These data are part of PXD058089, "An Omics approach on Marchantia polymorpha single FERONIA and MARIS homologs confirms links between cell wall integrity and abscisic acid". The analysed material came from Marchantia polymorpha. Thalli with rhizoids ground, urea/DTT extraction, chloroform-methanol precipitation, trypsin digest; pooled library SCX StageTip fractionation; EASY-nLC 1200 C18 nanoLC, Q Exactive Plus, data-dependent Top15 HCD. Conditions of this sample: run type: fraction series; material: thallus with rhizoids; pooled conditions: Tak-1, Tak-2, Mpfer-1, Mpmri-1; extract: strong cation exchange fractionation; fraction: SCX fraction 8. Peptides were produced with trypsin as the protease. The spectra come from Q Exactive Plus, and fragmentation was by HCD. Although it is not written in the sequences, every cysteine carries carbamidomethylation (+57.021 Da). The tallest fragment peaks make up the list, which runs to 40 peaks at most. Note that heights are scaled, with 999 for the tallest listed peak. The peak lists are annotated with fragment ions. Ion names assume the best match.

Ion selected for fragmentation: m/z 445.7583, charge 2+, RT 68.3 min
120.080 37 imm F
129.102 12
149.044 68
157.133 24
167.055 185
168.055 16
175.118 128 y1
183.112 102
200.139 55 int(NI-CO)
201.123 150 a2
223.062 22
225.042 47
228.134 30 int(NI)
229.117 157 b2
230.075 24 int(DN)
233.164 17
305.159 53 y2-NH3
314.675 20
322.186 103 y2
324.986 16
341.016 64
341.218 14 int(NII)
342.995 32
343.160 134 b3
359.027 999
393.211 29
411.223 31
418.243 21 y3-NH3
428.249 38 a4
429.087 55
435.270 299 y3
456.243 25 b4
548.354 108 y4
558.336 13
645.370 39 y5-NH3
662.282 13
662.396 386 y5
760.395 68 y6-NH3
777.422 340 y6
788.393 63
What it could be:
  LDNIIFR: very high
Mods: none; Chemical formula: C41H67N11O11; Calculated mass: 889.5022 Da; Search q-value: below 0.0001; Observed mass: 889.502 Da; Residues the ladder does not order: none